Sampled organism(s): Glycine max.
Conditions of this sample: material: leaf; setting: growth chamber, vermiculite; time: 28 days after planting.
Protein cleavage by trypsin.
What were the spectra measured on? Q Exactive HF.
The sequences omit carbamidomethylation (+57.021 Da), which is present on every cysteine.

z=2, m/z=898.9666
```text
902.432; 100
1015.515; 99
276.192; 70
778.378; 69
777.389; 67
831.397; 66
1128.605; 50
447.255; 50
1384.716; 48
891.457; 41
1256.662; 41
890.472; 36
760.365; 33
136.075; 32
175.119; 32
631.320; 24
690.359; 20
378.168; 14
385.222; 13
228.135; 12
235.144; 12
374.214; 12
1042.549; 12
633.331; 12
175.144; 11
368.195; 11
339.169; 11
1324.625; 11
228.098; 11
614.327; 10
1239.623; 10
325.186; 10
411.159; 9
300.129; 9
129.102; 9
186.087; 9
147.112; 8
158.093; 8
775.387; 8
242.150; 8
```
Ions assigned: 175.119: y1 | 374.214: y3 | 631.320: y5 | 760.365: y6 | 831.397: y7 | 902.432: y8 | 1015.515: y9 | 1128.605: y10 | 1256.662: y11 | 1384.716: y12 | 186.087: b2 | 300.129: b4 | 1239.623: y11-NH3 | 158.093: a2 | 228.135: int(GGI) | 242.150: int(IQ)
Matches:
1. GQGGIQQLLAAEQEAQR	confident, 99%
Share of listed intensity explained: 50%; Observed mass: 1795.919 Da; Stretches of unproven order: G1-Q2, Q13-E14, A15-Q16